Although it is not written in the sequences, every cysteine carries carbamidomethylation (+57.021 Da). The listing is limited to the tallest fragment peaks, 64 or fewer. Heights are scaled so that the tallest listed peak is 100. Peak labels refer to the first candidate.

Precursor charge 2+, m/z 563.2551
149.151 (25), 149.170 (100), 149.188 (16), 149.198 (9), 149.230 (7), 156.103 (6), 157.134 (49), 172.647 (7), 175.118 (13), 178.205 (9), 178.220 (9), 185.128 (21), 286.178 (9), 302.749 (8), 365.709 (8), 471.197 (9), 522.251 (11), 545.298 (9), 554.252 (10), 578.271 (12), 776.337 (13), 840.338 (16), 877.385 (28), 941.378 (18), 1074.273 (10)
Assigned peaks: 175.118 (y1 +R), 578.271 (y4 +QQM[Oxidation]), 840.338 (y6 +DM[Oxidation]), 941.378 (y7 +T), 471.197 (y7++), 185.128 (b2 +AL), 286.178 (b3 +T), 776.337 (y6-CH4SO), 877.385 (y7-CH4SO), 157.134 (a2), 554.252 (parent-H2O++)
Hits:
- ALTDM[Oxidation]QQM[Oxidation]R [99%]
Modified residues: oxidation on M5 and oxidation on M8 | Elemental formula: C43H76N14O17S2 | Precursor error: +0.2 ppm | Explained intensity: 46% | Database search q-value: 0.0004

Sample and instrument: The material is from Macaca mulatta. Experimental condition: material: depleted plasma; health: cortical injury of primary motor cortex; time: 14 days after injury (before second infusion). The digest was prepared with trypsin. Instrument used: Orbitrap Fusion Lumos. Fragmentation used: HCD.